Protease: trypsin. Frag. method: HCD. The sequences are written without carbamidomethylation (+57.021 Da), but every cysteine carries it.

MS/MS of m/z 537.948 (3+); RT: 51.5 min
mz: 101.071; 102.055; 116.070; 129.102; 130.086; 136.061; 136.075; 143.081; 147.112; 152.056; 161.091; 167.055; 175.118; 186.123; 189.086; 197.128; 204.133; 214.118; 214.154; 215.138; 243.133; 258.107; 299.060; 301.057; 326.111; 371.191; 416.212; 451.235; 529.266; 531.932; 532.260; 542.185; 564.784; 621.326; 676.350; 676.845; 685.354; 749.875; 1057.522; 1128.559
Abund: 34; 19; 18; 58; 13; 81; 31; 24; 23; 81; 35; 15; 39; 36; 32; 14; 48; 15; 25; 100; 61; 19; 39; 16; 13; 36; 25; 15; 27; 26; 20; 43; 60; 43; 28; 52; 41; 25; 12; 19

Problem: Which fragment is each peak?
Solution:
147.112 y1
204.133 y2
416.212 y4
1057.522 y10
529.266 y10^2
1128.559 y11
564.784 y11^2
621.326 y12^2
685.354 y13^2
749.875 y14^2
243.133 b2
371.191 b3
129.102 y1-H2O
130.086 y1-NH3
186.123 y2-H2O
676.350 y13-H2O^2
676.845 y13-NH3^2
215.138 a2
143.081 int. AA
258.107 int. EQ
101.071 immonium Q
102.055 immonium E

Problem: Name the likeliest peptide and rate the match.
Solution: LEQIAAEQKANPDGK (very high, 99%)

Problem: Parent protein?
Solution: RNA-binding protein Raly (RALY, Q9UKM9), residues 208 to 222.

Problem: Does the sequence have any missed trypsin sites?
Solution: 1, on the C-terminal side of K9.

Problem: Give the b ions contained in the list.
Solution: b2 and b3.